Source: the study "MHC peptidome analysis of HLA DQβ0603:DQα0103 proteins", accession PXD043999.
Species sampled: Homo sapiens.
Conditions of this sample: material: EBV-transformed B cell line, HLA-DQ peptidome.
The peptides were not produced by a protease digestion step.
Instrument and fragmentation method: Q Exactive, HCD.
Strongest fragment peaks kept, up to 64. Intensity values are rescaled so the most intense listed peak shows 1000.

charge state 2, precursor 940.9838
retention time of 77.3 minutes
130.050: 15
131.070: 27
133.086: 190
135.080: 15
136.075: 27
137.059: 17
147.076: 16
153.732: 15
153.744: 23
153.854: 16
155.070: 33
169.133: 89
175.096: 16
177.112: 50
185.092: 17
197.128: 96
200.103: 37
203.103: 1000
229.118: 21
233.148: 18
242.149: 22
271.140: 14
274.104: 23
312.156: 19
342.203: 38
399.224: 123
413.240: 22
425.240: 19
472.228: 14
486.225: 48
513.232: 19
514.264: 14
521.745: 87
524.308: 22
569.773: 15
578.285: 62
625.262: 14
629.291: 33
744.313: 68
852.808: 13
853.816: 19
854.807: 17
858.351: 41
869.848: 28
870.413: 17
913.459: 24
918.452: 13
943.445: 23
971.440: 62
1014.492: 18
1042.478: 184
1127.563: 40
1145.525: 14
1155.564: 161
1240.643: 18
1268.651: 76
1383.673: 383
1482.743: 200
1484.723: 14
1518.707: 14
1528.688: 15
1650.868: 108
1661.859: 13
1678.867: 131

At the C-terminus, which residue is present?
S (serine).

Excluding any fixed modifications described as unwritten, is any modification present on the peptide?
No.

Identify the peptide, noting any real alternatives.
DIREDDNIAIIDVPVPS
Estimated probability: 99%
Alternative assignments: none close

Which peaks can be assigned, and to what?
y2: 203.103
y4: 399.224
b2: 229.118
b4: 514.264
b5: 629.291
b6: 744.313
b7: 858.351
b8: 971.440
b8++: 486.225
b9: 1042.478
b9++: 521.745
b10: 1155.564
b10++: 578.285
b11: 1268.651
b12: 1383.673
b13: 1482.743
b15: 1678.867
y2-H2O: 185.092
b9-NH3++: 513.232
b10-NH3++: 569.773
b15-NH3: 1661.859
a8: 943.445
a9: 1014.492
a10: 1127.563
a15: 1650.868
int. VP-CO: 169.133
int. VP: 197.128
int. DVP: 312.156
int. IID: 342.203
int. AIID: 413.240
int. IDVP: 425.240

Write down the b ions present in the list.
b2, b4, b5, b6, b7, b8, b9, b10, b11, b12, b13 and b15.